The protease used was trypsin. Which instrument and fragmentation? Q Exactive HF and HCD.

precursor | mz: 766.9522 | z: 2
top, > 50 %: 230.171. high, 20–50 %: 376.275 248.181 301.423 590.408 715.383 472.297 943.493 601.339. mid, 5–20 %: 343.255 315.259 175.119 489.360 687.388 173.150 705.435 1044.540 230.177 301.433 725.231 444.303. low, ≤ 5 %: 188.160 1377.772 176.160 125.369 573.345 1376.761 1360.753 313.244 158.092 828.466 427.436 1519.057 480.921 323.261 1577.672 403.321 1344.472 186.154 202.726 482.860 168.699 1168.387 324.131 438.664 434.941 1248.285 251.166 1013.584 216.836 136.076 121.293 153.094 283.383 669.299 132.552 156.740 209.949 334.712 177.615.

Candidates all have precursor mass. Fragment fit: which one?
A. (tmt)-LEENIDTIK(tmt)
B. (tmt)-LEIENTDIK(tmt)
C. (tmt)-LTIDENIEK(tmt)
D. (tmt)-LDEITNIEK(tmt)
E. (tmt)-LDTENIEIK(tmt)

Answer: A
The counts of b and y ions that match are 11 for A, 7 for B, 3 for C, 2 for D and 4 for E.

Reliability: very strong
Peak assignments:
230.171,tag ion
315.259,a1
343.255,b1
376.275,y1
444.303,a2
472.297,b2
489.360,y2
573.345,a3
590.408,y3
601.339,b3
687.388,a4
705.435,y4
715.383,b4
828.466,b5
943.493,b6
1044.540,b7